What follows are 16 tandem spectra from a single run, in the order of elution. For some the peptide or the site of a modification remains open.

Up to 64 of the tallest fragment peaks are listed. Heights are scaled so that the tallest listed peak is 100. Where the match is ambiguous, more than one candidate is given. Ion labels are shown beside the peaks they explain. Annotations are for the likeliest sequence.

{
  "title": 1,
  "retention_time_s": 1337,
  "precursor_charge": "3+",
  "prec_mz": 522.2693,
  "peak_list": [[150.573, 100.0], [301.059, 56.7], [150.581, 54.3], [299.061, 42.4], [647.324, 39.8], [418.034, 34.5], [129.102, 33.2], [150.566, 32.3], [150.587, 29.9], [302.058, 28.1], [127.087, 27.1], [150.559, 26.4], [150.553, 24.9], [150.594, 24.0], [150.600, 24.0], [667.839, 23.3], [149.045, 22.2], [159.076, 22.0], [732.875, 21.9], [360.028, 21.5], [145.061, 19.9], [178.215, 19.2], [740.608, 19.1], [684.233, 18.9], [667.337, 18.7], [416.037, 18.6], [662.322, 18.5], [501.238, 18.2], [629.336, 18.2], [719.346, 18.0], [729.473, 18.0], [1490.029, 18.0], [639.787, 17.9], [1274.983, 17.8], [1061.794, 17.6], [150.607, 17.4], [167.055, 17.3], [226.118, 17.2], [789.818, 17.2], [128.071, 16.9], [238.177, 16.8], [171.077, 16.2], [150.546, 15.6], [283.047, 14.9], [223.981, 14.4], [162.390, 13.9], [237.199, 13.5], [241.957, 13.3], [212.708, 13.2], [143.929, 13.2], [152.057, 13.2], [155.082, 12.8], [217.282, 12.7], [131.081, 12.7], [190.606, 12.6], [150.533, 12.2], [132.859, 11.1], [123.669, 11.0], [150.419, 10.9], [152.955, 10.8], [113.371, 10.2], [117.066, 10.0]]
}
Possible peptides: unidentified
Precursor neutral mass: 1563.786 Da

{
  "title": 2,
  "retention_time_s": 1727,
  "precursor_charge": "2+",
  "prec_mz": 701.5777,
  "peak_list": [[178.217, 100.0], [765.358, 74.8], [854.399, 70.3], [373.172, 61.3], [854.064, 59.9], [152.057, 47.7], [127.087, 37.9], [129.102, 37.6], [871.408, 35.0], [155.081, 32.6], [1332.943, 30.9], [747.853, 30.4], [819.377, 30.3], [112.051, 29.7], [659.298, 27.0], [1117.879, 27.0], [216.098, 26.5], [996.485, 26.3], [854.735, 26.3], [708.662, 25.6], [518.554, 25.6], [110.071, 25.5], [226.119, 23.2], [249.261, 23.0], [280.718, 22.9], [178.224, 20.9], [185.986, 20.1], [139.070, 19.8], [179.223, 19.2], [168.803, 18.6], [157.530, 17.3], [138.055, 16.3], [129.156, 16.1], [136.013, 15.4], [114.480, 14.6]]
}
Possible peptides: none found
Precursor neutral mass: 1401.141 Da

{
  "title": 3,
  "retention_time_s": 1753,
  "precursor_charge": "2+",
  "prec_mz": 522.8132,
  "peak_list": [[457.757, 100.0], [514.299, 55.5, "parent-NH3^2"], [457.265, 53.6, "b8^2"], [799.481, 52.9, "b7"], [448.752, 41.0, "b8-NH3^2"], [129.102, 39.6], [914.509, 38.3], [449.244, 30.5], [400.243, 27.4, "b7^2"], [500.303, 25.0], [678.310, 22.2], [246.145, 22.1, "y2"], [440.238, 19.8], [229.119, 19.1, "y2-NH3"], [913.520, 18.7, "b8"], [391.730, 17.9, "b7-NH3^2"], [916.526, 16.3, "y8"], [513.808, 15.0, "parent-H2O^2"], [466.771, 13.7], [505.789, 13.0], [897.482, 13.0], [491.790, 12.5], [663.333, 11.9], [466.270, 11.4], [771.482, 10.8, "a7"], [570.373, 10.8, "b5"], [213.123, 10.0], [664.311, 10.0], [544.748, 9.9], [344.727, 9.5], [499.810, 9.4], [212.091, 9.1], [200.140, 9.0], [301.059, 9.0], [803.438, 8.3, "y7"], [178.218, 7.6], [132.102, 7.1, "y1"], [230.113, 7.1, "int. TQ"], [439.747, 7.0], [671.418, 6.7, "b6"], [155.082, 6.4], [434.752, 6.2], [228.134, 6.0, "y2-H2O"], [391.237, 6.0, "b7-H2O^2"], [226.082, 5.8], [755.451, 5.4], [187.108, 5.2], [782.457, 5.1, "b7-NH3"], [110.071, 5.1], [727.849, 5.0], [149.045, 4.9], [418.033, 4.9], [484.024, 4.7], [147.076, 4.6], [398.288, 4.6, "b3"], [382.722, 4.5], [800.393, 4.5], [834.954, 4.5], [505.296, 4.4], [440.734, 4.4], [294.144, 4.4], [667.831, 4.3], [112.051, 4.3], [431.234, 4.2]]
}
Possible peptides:
  KLRATTQNL [near certain]
Calculated mass: 1043.6087 Da
Bonds covered: 7 of 8
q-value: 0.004
Precursor neutral mass: 1043.612 Da
Order not fixed by the main ion series: A4-T5

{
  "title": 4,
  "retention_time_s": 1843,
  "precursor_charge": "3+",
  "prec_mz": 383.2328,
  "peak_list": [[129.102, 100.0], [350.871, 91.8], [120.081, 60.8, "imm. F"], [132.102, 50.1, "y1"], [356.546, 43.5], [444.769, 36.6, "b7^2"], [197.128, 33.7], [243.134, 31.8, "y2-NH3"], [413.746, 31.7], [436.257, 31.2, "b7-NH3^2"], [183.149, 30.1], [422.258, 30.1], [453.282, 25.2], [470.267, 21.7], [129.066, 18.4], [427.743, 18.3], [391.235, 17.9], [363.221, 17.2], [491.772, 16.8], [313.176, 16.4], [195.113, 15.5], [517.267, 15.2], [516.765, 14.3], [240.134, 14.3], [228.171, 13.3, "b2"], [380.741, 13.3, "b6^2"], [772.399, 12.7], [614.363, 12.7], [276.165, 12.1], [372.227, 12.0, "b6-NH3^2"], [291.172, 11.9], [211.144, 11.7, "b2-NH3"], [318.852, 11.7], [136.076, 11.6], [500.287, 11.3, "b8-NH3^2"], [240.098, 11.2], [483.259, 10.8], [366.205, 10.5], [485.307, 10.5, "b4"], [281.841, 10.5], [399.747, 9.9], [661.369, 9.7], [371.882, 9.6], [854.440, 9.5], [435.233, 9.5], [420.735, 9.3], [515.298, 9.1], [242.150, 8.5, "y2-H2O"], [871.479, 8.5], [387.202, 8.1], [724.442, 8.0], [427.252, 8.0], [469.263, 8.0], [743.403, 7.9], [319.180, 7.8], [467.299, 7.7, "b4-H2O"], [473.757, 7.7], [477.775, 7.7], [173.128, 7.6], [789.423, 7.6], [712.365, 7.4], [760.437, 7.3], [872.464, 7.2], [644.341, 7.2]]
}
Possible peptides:
  KVKEKFQQL [very likely]
Calculated mass: 1146.6761 Da
Bonds covered: 5 of 8
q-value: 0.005
Precursor neutral mass: 1146.677 Da
Order not fixed by the main ion series: K1-V2, K3-E4, K5-F6

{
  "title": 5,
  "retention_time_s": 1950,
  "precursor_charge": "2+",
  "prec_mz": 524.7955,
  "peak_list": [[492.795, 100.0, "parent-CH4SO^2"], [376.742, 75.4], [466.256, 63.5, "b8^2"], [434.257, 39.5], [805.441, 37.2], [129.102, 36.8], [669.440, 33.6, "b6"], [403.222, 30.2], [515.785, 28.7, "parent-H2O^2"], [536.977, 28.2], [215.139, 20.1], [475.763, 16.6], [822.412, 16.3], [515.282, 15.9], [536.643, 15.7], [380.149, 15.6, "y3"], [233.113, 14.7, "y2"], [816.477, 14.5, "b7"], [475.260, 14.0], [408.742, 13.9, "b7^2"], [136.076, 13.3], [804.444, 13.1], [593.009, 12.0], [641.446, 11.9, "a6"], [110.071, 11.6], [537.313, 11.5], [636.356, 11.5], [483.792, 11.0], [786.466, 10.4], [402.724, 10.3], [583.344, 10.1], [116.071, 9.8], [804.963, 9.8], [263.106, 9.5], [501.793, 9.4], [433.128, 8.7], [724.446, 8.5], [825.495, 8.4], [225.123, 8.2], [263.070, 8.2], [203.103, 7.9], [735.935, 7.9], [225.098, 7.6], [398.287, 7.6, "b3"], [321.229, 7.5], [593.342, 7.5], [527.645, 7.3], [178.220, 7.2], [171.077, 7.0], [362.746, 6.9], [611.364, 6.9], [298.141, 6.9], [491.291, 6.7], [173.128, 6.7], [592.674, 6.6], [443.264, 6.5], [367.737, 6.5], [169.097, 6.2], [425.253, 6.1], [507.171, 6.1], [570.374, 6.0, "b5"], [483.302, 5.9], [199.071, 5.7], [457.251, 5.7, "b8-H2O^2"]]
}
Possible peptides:
  RIKATVM[Oxidation]DV [very likely]
Calculated mass: 1047.5747 Da
Bonds covered: 5 of 8
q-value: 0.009
Precursor neutral mass: 1047.576 Da
Order not fixed by the main ion series: R1-K3, A4-T5

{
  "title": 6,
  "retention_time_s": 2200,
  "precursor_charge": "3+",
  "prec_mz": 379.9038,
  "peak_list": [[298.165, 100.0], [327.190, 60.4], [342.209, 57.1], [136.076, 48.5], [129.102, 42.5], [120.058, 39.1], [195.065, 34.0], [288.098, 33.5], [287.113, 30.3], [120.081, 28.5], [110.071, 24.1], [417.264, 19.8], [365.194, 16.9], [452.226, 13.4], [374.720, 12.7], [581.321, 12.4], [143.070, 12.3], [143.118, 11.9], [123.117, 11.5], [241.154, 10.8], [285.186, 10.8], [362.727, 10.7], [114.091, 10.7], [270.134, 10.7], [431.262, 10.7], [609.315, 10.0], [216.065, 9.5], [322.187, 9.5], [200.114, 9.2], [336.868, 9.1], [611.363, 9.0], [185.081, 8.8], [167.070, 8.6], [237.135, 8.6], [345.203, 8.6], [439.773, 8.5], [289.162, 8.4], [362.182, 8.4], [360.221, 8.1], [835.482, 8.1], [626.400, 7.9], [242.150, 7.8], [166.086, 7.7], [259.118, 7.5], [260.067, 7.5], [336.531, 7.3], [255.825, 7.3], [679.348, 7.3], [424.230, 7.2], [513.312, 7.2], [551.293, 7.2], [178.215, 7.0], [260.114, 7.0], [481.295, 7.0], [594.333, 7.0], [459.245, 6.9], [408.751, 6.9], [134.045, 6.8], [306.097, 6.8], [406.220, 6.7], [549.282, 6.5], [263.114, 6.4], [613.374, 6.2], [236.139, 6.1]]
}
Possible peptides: unidentified
Precursor neutral mass: 1136.690 Da

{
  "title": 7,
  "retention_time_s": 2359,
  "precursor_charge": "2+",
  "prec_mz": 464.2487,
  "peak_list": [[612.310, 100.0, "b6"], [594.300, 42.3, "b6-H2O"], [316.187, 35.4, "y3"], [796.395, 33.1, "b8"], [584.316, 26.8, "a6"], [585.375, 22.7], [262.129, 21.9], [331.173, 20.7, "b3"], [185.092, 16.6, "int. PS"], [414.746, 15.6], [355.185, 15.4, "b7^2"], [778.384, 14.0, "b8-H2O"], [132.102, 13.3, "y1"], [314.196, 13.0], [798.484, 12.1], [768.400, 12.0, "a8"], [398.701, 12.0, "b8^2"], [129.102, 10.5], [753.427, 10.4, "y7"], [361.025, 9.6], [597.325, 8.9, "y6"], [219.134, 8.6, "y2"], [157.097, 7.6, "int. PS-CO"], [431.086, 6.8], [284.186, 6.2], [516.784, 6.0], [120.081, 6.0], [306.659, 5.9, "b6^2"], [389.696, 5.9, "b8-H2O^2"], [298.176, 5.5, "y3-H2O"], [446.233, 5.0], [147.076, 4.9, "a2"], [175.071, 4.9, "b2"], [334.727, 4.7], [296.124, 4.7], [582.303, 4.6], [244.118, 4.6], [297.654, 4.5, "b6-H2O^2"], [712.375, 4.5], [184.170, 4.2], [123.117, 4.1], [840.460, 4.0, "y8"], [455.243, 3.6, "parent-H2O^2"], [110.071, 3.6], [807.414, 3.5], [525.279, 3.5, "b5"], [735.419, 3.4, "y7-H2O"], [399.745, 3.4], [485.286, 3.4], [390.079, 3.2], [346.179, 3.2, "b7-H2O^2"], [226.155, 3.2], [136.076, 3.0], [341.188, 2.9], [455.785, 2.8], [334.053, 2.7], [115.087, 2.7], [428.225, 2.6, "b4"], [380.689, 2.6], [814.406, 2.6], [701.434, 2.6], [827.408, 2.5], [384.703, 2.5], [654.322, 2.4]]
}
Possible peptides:
  SSRPPSPSI [likely]
Precursor neutral mass: 926.483 Da

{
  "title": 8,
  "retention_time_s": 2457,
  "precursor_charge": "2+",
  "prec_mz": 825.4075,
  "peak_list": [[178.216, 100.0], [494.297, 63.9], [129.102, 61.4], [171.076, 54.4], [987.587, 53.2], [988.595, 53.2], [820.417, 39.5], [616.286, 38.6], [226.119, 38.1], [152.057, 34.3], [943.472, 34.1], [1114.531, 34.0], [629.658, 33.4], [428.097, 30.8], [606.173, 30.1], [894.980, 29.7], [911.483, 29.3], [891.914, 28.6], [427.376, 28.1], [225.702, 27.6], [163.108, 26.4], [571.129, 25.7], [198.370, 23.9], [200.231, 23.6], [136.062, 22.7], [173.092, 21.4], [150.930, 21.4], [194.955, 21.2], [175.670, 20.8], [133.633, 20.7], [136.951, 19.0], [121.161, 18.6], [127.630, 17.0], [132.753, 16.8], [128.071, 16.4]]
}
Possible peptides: unidentified
Precursor neutral mass: 1648.800 Da

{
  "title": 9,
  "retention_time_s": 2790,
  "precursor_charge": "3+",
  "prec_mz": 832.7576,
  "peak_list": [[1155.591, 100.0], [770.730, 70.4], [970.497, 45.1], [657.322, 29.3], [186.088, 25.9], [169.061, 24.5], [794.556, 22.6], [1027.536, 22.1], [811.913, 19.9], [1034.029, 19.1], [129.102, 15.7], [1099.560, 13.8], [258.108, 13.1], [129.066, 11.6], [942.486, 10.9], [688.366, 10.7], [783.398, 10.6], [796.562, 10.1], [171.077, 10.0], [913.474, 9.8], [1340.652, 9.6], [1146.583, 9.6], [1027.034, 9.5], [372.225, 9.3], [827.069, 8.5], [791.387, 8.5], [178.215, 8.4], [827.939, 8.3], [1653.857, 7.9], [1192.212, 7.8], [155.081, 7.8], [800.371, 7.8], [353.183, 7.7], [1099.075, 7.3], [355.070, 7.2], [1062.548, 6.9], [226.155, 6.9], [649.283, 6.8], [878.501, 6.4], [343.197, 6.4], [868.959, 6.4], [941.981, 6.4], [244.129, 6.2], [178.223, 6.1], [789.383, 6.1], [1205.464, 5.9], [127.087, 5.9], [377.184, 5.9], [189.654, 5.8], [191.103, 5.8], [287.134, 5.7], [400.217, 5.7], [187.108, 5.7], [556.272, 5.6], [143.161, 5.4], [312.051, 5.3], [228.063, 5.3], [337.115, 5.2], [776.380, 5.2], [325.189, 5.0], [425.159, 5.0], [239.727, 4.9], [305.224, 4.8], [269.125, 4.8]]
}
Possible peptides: not identified
Precursor neutral mass: 2495.251 Da

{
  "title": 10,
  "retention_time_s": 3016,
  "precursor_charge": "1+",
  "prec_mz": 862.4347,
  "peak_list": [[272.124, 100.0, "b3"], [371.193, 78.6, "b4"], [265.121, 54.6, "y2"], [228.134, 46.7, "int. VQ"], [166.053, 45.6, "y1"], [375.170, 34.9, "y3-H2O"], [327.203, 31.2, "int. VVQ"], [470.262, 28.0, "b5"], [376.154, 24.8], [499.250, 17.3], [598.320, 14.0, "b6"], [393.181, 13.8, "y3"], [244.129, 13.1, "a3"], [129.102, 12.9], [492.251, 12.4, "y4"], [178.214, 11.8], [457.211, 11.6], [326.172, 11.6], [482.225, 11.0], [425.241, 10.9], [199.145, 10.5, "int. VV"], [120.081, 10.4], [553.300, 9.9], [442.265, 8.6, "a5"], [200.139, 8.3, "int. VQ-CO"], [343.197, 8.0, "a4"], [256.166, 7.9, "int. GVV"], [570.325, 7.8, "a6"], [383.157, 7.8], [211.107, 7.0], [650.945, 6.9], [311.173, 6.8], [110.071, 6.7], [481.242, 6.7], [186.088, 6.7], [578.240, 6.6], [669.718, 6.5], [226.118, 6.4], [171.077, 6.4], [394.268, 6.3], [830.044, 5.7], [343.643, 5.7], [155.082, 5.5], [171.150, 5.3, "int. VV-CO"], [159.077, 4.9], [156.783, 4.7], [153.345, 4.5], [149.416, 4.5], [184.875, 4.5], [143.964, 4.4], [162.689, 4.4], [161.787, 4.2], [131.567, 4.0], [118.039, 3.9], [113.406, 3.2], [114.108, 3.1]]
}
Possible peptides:
  DGVVVQVM[Oxidation] [very likely]
Calculated mass: 861.4266 Da
Bonds covered: 5 of 7
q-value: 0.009
Precursor neutral mass: 861.427 Da
Order not fixed by the main ion series: D1-V3

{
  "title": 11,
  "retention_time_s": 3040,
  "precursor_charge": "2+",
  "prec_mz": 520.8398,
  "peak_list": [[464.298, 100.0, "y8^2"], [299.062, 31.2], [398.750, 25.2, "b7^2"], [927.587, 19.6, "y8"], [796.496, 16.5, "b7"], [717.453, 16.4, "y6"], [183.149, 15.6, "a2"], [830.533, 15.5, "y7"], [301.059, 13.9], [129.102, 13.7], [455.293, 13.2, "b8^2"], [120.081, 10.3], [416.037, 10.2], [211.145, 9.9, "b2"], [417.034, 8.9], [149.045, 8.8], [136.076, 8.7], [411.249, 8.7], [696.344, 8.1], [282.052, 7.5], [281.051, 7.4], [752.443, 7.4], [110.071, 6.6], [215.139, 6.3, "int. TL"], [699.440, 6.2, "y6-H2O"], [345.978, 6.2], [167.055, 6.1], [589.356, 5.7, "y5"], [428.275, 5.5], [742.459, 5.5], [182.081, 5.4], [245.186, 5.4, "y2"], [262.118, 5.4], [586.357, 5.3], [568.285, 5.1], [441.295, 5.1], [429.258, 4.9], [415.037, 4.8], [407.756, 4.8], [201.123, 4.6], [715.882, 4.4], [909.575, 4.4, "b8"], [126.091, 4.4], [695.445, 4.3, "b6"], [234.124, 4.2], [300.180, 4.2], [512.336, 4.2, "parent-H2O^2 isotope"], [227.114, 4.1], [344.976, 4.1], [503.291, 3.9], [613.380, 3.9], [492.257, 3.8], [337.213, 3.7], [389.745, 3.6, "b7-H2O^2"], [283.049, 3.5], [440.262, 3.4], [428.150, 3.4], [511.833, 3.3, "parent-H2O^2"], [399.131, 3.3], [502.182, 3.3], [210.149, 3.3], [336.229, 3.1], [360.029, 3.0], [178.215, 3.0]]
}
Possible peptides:
  IPLKDKTLI [very likely]
Calculated mass: 1039.6641 Da
Bonds covered: 7 of 8
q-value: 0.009
Precursor neutral mass: 1039.665 Da
Order not fixed by the main ion series: D5-K6

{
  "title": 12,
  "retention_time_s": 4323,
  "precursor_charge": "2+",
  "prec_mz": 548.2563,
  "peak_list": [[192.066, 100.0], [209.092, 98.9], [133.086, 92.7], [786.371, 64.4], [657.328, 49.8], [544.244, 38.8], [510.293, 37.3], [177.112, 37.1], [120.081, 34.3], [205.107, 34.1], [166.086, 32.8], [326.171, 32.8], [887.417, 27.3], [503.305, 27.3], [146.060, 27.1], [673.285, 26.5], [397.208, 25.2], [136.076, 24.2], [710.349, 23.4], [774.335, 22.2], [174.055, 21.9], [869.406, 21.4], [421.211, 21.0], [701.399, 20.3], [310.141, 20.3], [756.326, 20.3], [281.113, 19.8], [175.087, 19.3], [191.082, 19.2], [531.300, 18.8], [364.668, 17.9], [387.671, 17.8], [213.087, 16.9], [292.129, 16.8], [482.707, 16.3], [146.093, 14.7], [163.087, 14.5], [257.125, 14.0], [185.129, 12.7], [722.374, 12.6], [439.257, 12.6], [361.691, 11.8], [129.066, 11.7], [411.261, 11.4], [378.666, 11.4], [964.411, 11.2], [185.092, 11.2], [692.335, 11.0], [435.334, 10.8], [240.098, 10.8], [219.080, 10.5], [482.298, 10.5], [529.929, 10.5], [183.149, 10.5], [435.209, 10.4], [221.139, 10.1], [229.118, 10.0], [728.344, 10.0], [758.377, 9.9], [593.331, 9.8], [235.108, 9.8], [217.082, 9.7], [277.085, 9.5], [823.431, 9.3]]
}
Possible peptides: none found
Precursor neutral mass: 1094.498 Da

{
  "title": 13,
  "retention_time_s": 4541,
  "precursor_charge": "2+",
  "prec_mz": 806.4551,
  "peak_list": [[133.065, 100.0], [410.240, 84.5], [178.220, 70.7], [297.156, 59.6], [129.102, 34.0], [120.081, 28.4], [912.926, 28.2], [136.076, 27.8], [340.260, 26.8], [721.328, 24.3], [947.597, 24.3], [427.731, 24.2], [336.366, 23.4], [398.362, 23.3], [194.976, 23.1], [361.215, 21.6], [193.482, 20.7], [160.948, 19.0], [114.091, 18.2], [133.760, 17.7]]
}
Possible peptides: unassigned
Precursor neutral mass: 1610.896 Da

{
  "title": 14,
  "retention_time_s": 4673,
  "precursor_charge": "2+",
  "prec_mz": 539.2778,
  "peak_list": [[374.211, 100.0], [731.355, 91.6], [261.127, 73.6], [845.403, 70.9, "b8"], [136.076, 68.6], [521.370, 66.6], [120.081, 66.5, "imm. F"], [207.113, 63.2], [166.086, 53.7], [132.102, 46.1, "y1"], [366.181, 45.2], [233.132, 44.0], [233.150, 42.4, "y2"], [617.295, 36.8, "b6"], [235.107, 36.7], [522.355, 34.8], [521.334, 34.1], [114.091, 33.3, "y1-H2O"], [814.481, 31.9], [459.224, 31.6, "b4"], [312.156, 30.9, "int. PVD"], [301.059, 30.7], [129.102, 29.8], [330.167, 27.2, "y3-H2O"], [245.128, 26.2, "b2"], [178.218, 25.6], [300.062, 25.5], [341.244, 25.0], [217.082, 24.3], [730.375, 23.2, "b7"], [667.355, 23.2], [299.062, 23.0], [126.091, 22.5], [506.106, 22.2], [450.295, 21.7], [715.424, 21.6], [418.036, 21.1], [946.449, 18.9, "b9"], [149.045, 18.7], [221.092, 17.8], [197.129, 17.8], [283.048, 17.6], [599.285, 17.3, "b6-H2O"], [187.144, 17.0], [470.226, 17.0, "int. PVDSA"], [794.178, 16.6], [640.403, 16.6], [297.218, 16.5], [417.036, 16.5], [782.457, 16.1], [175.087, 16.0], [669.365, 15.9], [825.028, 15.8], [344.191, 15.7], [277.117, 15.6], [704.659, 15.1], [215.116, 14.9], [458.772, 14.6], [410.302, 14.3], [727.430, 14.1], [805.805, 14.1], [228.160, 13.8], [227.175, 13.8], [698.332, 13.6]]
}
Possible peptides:
  FPVDSAIDTI [near certain]
Calculated mass: 1076.5390 Da
Bonds covered: 6 of 9
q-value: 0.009
Precursor neutral mass: 1076.541 Da
Order not fixed by the main ion series: F1-P2, V3-D4, S5-A6

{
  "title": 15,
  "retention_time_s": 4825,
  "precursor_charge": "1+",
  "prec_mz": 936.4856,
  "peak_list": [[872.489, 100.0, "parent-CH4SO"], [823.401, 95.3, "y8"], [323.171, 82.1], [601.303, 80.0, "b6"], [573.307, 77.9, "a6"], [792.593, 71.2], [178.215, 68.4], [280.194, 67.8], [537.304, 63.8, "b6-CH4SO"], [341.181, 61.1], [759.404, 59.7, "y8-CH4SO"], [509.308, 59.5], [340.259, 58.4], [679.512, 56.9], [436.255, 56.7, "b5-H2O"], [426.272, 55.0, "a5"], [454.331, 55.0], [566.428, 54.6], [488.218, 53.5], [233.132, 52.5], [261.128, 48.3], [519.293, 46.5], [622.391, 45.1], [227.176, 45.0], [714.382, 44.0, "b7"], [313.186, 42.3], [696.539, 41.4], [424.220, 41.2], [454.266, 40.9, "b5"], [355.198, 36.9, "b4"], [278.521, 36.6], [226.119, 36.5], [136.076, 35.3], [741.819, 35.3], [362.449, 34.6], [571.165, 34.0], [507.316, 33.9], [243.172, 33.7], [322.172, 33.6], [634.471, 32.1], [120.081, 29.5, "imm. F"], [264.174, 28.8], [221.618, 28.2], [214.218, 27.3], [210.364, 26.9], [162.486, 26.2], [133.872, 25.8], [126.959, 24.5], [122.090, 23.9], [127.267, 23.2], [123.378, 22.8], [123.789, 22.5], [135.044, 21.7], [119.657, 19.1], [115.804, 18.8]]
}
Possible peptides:
  LPGSVM[Oxidation]LGF [very likely]
Calculated mass: 935.4786 Da
Bonds covered: 5 of 8
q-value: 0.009
Precursor neutral mass: 935.478 Da
Order not fixed by the main ion series: P2-S4, G8-F9

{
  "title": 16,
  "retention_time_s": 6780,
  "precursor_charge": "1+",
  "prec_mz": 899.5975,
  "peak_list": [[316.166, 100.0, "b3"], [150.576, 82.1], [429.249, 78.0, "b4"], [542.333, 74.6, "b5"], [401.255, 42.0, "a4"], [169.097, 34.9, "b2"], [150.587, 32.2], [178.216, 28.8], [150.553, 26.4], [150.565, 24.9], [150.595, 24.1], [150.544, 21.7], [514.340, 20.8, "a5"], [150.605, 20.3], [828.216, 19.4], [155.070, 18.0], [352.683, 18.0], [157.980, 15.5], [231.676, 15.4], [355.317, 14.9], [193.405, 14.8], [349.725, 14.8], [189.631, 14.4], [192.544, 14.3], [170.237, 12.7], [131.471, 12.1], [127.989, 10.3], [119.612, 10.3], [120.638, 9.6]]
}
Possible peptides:
  PAFLLLLL [likely]
Precursor neutral mass: 898.590 Da

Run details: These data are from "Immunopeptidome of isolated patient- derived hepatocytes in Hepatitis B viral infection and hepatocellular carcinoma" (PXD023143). The biological source of the sample is Homo sapiens. HLA-I immunoprecipitation from isolated hepatocytes; peptides eluted with 0.15% TFA, 10 kDa filtered, C18/HLB desalted; nanoLC (50 cm C18, 2 h gradient) on Orbitrap Fusion Lumos, positive mode, DDA with HCD fragmentation. Conditions of this sample: extract: HLA-I bound peptides (immunoprecipitation). Digestion enzyme: none used. Fragmentation was carried out by HCD, with Orbitrap Fusion Lumos as the instrument.